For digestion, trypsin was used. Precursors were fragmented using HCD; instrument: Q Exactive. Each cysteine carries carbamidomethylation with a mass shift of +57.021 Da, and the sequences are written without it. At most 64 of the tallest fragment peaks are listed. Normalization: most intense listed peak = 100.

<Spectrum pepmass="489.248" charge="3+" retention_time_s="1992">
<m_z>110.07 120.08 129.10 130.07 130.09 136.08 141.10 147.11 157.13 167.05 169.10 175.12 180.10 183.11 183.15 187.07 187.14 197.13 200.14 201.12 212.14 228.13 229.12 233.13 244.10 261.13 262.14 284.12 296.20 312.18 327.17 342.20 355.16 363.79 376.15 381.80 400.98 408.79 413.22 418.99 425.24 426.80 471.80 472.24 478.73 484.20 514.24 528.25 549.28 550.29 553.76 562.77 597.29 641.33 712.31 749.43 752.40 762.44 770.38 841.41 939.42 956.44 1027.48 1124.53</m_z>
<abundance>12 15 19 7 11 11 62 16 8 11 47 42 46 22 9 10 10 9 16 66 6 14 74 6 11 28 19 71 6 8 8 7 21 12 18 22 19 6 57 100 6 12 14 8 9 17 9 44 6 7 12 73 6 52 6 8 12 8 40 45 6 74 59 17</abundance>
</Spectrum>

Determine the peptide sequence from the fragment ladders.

Precursor (3+) at m/z 489.248: neutral mass 1464.722 Da.

Series: y; read from: C-terminus; start: water plus a proton (19.018):
y1 175.12: +156.10 = R
y2 312.18: +137.06 = H
y3 413.22: +101.04 = T
y4 528.25: +115.03 = D
y5 641.33: +113.08 = L/I
y6 770.38: +129.05 = E
y7 841.41: +71.03 = A
y8 956.44: +115.03 = D
y9 1027.48: +71.04 = A
y10 1124.53: +97.05 = P
Subtracting the last y ion from MH+: 341.20 = an unread stretch

b series, reading in from the N-terminus, initial value a proton (1.007):
b2 229.12: +228.11 = a gap that fits D + L/I, or E + V, or M + P (order open)
b3 342.20: +113.08 = L/I

These steps get as far as (228.11 Da)LPADAELDTHR, leaving the gaps open. Any L could be I.

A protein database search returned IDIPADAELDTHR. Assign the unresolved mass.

ID accounts for the 228.11 gap (calc. 228.111).
Calculated mass 1464.721 Da; observed 1464.722 Da.

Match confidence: 0.99
Annotated peaks: imm H (110.07), internal PA-CO (141.10), internal PA (169.10), y1 (175.12), internal AD (187.07), a2 (201.12), b2 (229.12), internal PAD (284.12), y2 (312.18), b3 (342.20), internal PADA (355.16), y3 (413.22), y8++ (478.73), internal PADAE (484.20), y9++ (514.24), y4 (528.25), y10-H2O++ (553.76), y10++ (562.77), internal PADAEL (597.29), y5 (641.33), y6 (770.38), y7 (841.41), y8-NH3 (939.42), y8 (956.44), y9 (1027.48), y10 (1124.53)